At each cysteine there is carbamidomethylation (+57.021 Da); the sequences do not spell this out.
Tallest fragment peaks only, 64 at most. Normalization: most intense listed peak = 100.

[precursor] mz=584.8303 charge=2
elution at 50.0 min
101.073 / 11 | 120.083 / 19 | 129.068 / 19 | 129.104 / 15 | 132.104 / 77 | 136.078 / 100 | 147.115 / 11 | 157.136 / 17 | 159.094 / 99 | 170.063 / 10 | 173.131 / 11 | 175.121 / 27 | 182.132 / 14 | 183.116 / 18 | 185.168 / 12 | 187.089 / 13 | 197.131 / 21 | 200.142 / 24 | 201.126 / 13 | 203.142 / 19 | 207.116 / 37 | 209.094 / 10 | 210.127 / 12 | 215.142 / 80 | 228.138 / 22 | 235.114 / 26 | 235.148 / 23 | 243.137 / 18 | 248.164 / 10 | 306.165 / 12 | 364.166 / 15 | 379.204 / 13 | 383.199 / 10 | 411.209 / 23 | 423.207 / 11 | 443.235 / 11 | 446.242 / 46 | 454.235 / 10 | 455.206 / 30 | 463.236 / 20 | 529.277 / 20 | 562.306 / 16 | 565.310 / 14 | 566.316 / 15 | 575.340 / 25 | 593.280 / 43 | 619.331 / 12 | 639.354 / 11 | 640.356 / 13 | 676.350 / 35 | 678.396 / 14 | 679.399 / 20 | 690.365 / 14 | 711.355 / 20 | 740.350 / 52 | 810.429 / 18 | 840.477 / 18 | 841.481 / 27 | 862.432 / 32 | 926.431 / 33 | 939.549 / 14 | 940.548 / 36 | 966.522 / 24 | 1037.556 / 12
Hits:
1. AYLPHEVVGAI: 90%
Elemental formula: C55H85N13O15
Matched intensity: 30%
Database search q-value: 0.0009
Observed mass: 1167.646 Da
Stretches of unproven order: A1-Y2, L3-E6, V8-G9
Assigned peaks: 132.10 is y1, 136.08 is immonium Y, 203.14 is y2, 207.12 is a2, 228.14 is int(VGA), 235.11 is b2, 364.17 is int(PHE), 446.24 is b8-H2O(2+), 463.24 is int(PHEV), 562.31 is int(PHEVV), 619.33 is int(PHEVVG), 711.36 is b6, 810.43 is b7, 966.52 is b9, 1037.56 is b10

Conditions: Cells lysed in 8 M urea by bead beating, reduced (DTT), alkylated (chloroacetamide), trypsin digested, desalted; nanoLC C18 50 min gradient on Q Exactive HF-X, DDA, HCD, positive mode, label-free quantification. The sample: material: bacterial cells; medium: meat simulation medium; time: exponential growth phase. Proteins were digested with trypsin. Fragmentation: HCD; instrument: Q Exactive HF-X.